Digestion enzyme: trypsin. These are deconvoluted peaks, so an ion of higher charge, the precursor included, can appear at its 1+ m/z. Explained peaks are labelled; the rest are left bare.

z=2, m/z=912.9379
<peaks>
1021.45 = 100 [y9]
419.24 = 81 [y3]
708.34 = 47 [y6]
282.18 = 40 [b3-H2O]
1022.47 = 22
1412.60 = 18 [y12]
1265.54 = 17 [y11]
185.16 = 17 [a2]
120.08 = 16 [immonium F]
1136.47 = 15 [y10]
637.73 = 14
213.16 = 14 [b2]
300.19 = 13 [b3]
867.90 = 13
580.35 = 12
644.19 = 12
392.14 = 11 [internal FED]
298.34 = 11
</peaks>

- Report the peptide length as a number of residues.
  Number of residues: 16.

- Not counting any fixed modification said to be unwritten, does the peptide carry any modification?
  Modified: yes (deamidation on N10).

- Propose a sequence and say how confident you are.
  IVSLFEDPTN(+0.98)SSDPFR
Match probability: 98%

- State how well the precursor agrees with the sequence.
  Using the theoretical m/z of 912.9362, one obtains an error of +1.9 ppm.

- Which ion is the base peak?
  Ion: y9. m/z: 1021.45. Corresponds to the last 9 residues (PTNSSDPFR), charge 1+.